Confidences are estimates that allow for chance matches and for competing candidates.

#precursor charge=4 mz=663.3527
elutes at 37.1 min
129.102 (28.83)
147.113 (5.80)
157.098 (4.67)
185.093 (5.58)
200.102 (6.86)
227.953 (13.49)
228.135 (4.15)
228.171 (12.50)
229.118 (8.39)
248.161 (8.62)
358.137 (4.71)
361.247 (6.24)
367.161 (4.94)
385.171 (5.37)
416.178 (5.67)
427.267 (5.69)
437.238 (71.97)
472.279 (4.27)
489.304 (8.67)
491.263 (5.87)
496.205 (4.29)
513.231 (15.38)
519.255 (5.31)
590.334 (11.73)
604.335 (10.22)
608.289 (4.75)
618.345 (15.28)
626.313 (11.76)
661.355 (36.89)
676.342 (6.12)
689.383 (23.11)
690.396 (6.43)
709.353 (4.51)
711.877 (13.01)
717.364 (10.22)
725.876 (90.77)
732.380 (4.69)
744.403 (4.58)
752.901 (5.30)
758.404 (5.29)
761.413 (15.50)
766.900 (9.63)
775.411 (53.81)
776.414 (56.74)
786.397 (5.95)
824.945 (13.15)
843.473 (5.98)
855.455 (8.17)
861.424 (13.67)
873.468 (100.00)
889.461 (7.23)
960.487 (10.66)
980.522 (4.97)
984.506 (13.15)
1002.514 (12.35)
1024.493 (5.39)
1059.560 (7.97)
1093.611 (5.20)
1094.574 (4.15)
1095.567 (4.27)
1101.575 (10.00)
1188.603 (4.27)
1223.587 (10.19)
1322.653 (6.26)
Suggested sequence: VKAQYPGVHINNEVVEPSAEQITK, very strong
Formula: C117H188N32O38
Mass error: +2.1 ppm
Intensity explained: 82%
Backbone bonds with an ion: 20 of 23
Protein: Histamine N-methyltransferase (Hnmt, A0AAX6RA49)
Residues: 86-109
Species: Heterocephalus glaber
Precursor neutral mass: 2649.382 Da
Fragment matches:
129.102 (28.83) = y1-H2O
147.113 (5.80) = y1
157.098 (4.67) = int. GV
185.093 (5.58) = int. PS
200.102 (6.86) = int. AQ
227.953 (13.49) = unassigned
228.135 (4.15) = int. IN
228.171 (12.50) = b2
229.118 (8.39) = int. EV
248.161 (8.62) = y2
358.137 (4.71) = int. NNE
361.247 (6.24) = y3
367.161 (4.94) = unassigned
385.171 (5.37) = int. EPSA
416.178 (5.67) = int. SAEQ
427.267 (5.69) = b4
437.238 (71.97) = y8++
472.279 (4.27) = y4-NH3
489.304 (8.67) = y4
491.263 (5.87) = int. KAQY
496.205 (4.29) = unassigned
513.231 (15.38) = int. PSAEQ
519.255 (5.31) = unassigned
590.334 (11.73) = b5
604.335 (10.22) = b11++
608.289 (4.75) = unassigned
618.345 (15.28) = y5
626.313 (11.76) = int. PSAEQI
661.355 (36.89) = b12++
676.342 (6.12) = unassigned
689.383 (23.11) = y6
690.396 (6.43) = unassigned
709.353 (4.51) = unassigned
711.877 (13.01) = unassigned
717.364 (10.22) = b13-NH3++
725.876 (90.77) = b13++
732.380 (4.69) = unassigned
744.403 (4.58) = b7
752.901 (5.30) = unassigned
758.404 (5.29) = y7-H2O
761.413 (15.50) = unassigned
766.900 (9.63) = b14-NH3++
775.411 (53.81) = b14++
776.414 (56.74) = y7
786.397 (5.95) = unassigned
824.945 (13.15) = b15++
843.473 (5.98) = b8
855.455 (8.17) = y8-H2O
861.424 (13.67) = unassigned
873.468 (100.00) = y8
889.461 (7.23) = b16++
960.487 (10.66) = unassigned
980.522 (4.97) = b9
984.506 (13.15) = y9-H2O
1002.514 (12.35) = y9
1024.493 (5.39) = unassigned
1059.560 (7.97) = unassigned
1093.611 (5.20) = b10
1094.574 (4.15) = unassigned
1095.567 (4.27) = unassigned
1101.575 (10.00) = y10
1188.603 (4.27) = unassigned
1223.587 (10.19) = unassigned
1322.653 (6.26) = unassigned

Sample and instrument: Species in the dataset: Mus musculus and Heterocephalus glaber. Recorded for this sample: extract: in-gel tryptic digest. The digestion used trypsin. The measurements used Orbitrap Exploris 480 as the mass spectrometer and HCD for fragmentation.